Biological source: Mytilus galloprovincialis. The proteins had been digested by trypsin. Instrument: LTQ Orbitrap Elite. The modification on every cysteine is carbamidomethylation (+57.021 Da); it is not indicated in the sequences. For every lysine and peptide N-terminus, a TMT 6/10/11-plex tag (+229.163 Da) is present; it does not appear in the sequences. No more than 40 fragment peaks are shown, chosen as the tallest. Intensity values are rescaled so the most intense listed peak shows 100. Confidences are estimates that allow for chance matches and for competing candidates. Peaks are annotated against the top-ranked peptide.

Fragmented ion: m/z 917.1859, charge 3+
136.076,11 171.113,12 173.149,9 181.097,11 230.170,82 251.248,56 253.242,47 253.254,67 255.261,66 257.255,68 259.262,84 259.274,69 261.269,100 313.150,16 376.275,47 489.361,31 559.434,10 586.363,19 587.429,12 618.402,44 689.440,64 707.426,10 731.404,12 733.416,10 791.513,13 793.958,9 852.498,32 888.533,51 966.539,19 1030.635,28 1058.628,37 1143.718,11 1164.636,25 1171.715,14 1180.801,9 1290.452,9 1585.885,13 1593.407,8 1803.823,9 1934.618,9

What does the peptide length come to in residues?
18 amino acid residues.

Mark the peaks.
136.076  immonium Y
230.170  whole tag
313.150  internal PTN
376.275  y1
489.361  y2
559.434  a1
586.363  b6++
587.429  b1
618.402  y3
689.440  y4
707.426  b8++
852.498  y5
888.533  b3
966.539  y6
1030.635  a5
1058.628  b5
1143.718  a6
1164.636  y8
1171.715  b6
1585.885  b10

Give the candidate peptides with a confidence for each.
KWN[+0.9840]GLLIEGDPTNYAELK (high)

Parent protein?
Methyltransferase FkbM domain-containing protein (MGAL_10B033827, A0A8B6GUC3), residues 186 to 203.

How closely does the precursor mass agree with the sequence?
A theoretical m/z of 917.1842 puts the error at +1.9 ppm.

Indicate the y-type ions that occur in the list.
y1, y2, y3, y4, y5, y6 and y8.